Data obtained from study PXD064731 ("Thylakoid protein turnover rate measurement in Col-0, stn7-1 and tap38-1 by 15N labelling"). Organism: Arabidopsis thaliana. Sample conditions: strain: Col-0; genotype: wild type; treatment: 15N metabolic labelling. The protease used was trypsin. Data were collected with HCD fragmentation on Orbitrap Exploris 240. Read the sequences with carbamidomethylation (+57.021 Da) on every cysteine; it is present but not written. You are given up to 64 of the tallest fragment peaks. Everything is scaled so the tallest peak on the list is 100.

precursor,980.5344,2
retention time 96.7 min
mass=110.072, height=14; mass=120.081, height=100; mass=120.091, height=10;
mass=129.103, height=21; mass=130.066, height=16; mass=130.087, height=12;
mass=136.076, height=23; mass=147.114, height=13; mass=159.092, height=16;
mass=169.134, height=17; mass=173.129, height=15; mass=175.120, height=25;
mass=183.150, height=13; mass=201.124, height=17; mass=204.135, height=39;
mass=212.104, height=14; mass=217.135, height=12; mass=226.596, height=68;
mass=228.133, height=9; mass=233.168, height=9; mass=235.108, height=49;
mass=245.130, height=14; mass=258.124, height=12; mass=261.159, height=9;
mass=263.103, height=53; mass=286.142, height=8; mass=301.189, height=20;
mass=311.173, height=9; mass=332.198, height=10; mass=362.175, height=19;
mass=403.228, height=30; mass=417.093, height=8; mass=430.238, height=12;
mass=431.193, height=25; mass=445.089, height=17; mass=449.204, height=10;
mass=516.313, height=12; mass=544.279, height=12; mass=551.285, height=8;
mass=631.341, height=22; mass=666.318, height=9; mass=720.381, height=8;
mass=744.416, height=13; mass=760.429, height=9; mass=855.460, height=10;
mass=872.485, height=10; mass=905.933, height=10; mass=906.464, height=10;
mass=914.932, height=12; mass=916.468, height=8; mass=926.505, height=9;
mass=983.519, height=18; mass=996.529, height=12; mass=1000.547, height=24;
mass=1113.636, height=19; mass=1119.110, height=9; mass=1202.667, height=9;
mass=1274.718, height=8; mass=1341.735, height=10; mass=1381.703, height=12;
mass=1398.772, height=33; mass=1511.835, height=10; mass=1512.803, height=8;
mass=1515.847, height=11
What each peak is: F immonium at 120.081 | y_1-H2O at 129.103 | y_1-NH3 at 130.087 | y_1 at 147.114 | internal-SL-CO at 173.129 | internal-SL at 201.124 | y_2 at 204.135 | a_2 at 235.108 | b_2 at 263.103 | internal-LGD at 286.142 | y_3 at 332.198 | b_3 at 362.175 | y_4 at 403.228 | b_4-H2O at 431.193 | b_4 at 449.204 | y_5 at 516.313 | b_5-H2O at 544.279 | y_6 at 631.341 | y_7 at 744.416 | y_8-NH3 at 855.460 | y_8 at 872.485 | y_9-NH3 at 983.519 | y_9 at 1000.547 | y_10 at 1113.636 | y_12 at 1341.735 | y_13 at 1398.772 | y_14 at 1511.835
Candidate peptides: {"DFVSLGDLLQQIDIAQGK": 0.99}
Mods: none | Formula: C87H142N22O29 | Theoretical neutral mass: 1959.0313 Da | Mass error: +11.7 ppm | Matched intensity: 55% | Bond coverage: 15 of 17 | Order taken from the database: D1-F2, D7-L8